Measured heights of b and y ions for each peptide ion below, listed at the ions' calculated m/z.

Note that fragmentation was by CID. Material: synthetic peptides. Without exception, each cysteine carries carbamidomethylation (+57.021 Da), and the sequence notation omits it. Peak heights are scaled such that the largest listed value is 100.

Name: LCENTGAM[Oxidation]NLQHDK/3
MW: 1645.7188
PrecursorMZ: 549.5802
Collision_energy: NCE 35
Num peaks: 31
262.140 2 y2
264.132 1 y4^2+
274.122 17 b2
320.674 1 y5^2+
377.696 1 y6^2+
399.199 3 y3
403.165 3 b3
451.213 2 y7^2+
486.732 3 y8^2+
515.243 6 y9^2+
517.208 4 b4
527.257 4 y4
565.767 4 y10^2+
618.255 1 b5
622.788 17 y11^2+
640.341 1 y5
675.277 1 b6
687.309 100 y12^2+
693.300 2 b12^2+
746.314 1 b7
750.814 4 b13^2+
754.384 3 y6
767.325 44 y13^2+
893.349 1 b8
901.420 1 y7
972.457 1 y8
1007.392 1 b9
1029.478 1 y9
1120.476 1 b10
1130.526 1 y10
1248.535 1 b11

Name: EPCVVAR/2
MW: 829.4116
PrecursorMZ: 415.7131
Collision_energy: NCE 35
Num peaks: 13
175.119 21 y1
227.103 6 b2
246.156 100 y2
302.665 47 y5^2+
345.224 100 y3
351.192 3 y6^2+
387.133 2 b3
444.293 18 y4
486.202 1 b4
585.270 1 b5
604.324 27 y5
656.307 2 b6
701.376 3 y6

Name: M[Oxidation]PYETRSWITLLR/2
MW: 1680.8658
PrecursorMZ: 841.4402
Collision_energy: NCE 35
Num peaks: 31
288.203 4 y2
401.253 8 y6^2+
401.287 8 y3
408.159 2 b3
441.195 3 b7^2+
502.335 19 y4
522.819 6 y8^2+
534.234 3 b8^2+
537.201 12 b4
573.343 90 y9^2+
590.776 4 b9^2+
615.419 15 y5
637.864 9 y10^2+
638.249 9 b5
641.300 16 b10^2+
697.842 20 b11^2+
719.396 22 y11^2+
754.384 12 b12^2+
767.922 30 y12^2+
794.350 25 b6
801.498 100 y6
881.382 2 b7
888.530 23 y7
1067.462 5 b8
1145.679 13 y9
1180.546 12 b9
1274.722 2 y10
1281.593 4 b10
1394.677 3 b11
1437.785 1 y11
1507.761 28 b12

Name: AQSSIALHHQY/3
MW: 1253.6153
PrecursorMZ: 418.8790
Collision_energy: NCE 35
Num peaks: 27
182.081 8 y1
200.103 49 b2
224.103 1 y3^2+
287.135 4 b3
292.632 5 y4^2+
310.140 5 y2
349.174 3 y5^2+
374.167 1 b4
384.693 5 y6^2+
404.719 1 b8^2+
441.235 5 y7^2+
447.199 4 y3
473.249 5 b9^2+
484.751 25 y8^2+
487.251 1 b5
537.278 14 b10^2+
558.288 4 b6
584.258 100 y4
592.296 12 y10^2+
671.372 1 b7
697.342 2 y5
768.379 2 y6
808.431 1 b8
881.463 1 y7
945.490 1 b9
968.495 1 y8
1055.527 1 y9

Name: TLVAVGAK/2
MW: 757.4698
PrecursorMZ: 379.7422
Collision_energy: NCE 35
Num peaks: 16
147.113 1 y1
215.139 41 b2
218.150 1 y2
223.142 1 y5^2+
272.676 1 y6^2+
275.171 2 y3
314.207 7 b3
329.218 1 y7^2+
374.240 2 y4
385.245 1 b4
445.277 15 y5
484.313 1 b5
541.334 1 b6
544.345 100 y6
612.372 1 b7
657.429 1 y7

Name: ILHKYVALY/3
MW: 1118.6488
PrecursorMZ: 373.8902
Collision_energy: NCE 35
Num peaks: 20
182.081 16 y1
227.175 1 b2
246.668 1 b4^2+
295.165 1 y2
328.200 1 b5^2+
364.234 3 b3
366.202 1 y3
377.734 1 b6^2+
378.718 1 y6^2+
413.253 2 b7^2+
447.248 1 y7^2+
465.271 1 y4
469.795 100 b8^2+
492.329 1 b4
503.790 1 y8^2+
628.334 1 y5
655.393 1 b5
754.461 1 b6
756.429 1 y6
825.498 1 b7

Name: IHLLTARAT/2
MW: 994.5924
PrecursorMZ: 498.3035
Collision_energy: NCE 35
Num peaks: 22
191.103 1 y2
239.163 1 b4^2+
251.150 57 b2
260.148 1 y5^2+
316.690 1 y6^2+
325.205 1 b6^2+
347.204 3 y3
364.234 43 b3
373.232 1 y7^2+
403.256 8 b7^2+
418.241 8 y4
438.774 20 b8^2+
441.761 46 y8^2+
477.318 10 b4
519.289 22 y5
578.366 3 b5
632.373 49 y6
649.403 1 b6
745.457 100 y7
805.504 1 b7
876.541 1 b8
882.516 1 y8

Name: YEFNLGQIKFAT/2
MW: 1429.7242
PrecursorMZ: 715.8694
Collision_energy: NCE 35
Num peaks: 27
293.113 10 b2
338.171 4 y3
354.208 1 y6^2+
382.719 1 y7^2+
439.261 1 y8^2+
440.182 5 b3
466.266 30 y4
496.282 1 y9^2+
554.225 5 b4
569.816 11 y10^2+
579.350 16 y5
620.822 15 b10^2+
634.338 7 y11^2+
656.340 92 b11^2+
667.309 19 b5
707.409 100 y6
724.330 2 b6
764.430 36 y7
852.389 8 b7
877.514 9 y8
965.473 24 b8
991.557 12 y9
1093.568 19 b9
1138.625 17 y10
1240.636 12 b10
1267.668 1 y11
1311.673 7 b11

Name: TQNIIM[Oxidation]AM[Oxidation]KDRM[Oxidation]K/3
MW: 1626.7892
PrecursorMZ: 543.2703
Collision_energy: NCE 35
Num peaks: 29
225.628 1 y3^2+
230.114 13 b2
283.142 1 y4^2+
294.148 1 y2
344.156 3 b3
347.189 1 y5^2+
420.707 1 y6^2+
450.249 2 y3
456.225 1 y7^2+
457.241 4 b4
529.743 2 y8^2+
565.276 1 y4
570.325 1 b5
586.285 19 y9^2+
589.781 1 b10^2+
642.827 12 y10^2+
667.831 26 b11^2+
693.371 1 y5
699.849 100 y11^2+
717.360 1 b6
741.349 1 b12^2+
763.878 3 y12^2+
788.397 1 b7
840.407 1 y6
911.444 1 y7
935.432 1 b8
1058.479 1 y8
1178.554 1 b10
1334.656 1 b11

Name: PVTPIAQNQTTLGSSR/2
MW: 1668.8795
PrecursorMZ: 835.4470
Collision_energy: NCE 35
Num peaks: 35
262.151 2 y2
298.176 13 b3
349.183 3 y3
395.229 1 b4
406.204 17 y4
425.225 1 y8^2+
482.246 1 y9^2+
508.313 5 b5
519.289 9 y5
546.276 1 y10^2+
579.350 4 b6
581.794 2 y11^2+
620.336 11 y6
638.336 2 y12^2+
686.863 77 y13^2+
707.409 5 b7
721.384 15 y7
737.386 100 y14^2+
786.921 1 y15^2+
821.452 2 b8
849.442 9 y8
949.510 4 b9
963.485 25 y9
1050.558 3 b10
1091.544 24 y10
1151.605 2 b11
1162.581 39 y11
1264.690 5 b12
1275.665 4 y12
1321.711 1 b13
1372.718 63 y13
1408.743 1 b14
1473.766 11 y14
1495.775 1 b15
1572.834 1 y15

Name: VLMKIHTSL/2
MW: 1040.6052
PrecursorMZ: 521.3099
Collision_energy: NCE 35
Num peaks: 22
213.160 36 b2
219.134 10 y2
229.124 1 y4^2+
293.193 1 b5^2+
320.182 9 y3
344.200 4 b3
349.713 4 y6^2+
361.723 2 b6^2+
412.247 23 b7^2+
415.234 37 y7^2+
455.763 23 b8^2+
457.241 15 y4
471.776 47 y8^2+
472.295 47 b4
570.325 13 y5
585.379 10 b5
698.420 36 y6
722.438 34 b6
823.486 14 b7
829.460 100 y7
910.518 1 b8
942.544 5 y8

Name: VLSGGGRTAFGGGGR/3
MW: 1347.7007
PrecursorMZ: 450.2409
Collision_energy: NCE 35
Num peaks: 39
145.085 1 y3^2+
173.595 3 y4^2+
175.119 3 y1
202.106 3 y5^2+
213.160 100 b2
232.140 1 y2
275.640 23 y6^2+
289.162 4 y3
300.192 12 b3
311.159 2 y7^2+
314.182 2 b7^2+
346.183 11 y4
357.213 6 b4
361.683 4 y8^2+
364.706 5 b8^2+
400.225 21 b9^2+
403.205 35 y5
414.235 10 b5
439.733 4 y9^2+
468.244 16 y10^2+
471.256 2 b6
473.759 14 b10^2+
496.755 38 y11^2+
502.270 7 b11^2+
525.265 42 y12^2+
530.780 6 b12^2+
550.273 25 y6
559.291 3 b13^2+
587.802 6 b14^2+
621.310 2 y7
625.323 33 y14^2+
627.357 5 b7
722.358 2 y8
728.405 1 b8
799.442 5 b9
878.459 1 y9
935.481 1 y10
946.510 1 b10
1003.532 1 b11

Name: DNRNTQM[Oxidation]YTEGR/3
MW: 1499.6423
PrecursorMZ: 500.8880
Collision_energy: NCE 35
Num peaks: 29
175.119 4 y1
181.095 1 y3^2+
230.077 5 b2
231.619 2 y4^2+
232.140 16 y2
301.138 15 b5^2+
313.151 10 y5^2+
361.183 30 y3
365.167 46 b6^2+
386.668 47 y6^2+
438.685 46 b7^2+
450.698 14 y7^2+
462.231 76 y4
500.221 1 b4
501.221 1 y8^2+
520.217 23 b8^2+
558.243 4 y9^2+
570.741 15 b9^2+
601.269 14 b5
625.294 100 y5
635.262 9 b10^2+
636.294 27 y10^2+
693.315 1 y11^2+
729.327 27 b6
772.329 76 y6
876.363 7 b7
900.388 1 y7
1001.436 1 y8
1039.426 1 b8